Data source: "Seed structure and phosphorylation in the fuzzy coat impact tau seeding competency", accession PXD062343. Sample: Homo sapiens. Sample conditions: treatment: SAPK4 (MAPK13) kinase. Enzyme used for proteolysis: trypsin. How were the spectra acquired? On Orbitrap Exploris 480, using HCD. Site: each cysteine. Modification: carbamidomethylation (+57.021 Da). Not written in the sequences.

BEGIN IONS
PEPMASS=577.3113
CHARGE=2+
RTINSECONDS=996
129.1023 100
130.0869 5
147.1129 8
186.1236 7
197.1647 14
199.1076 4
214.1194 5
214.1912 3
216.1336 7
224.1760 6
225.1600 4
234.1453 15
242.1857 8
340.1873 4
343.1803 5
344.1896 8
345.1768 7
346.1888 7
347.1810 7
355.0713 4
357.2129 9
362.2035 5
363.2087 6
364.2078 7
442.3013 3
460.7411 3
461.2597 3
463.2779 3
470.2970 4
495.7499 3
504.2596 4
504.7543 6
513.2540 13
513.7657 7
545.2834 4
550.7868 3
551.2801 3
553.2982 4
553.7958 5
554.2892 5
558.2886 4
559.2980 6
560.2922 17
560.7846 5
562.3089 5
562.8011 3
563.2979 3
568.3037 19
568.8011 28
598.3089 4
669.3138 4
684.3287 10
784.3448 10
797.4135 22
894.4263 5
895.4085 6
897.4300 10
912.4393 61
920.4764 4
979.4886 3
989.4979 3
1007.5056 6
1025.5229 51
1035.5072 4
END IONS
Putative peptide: unassigned
Measured neutral mass: 1152.608 Da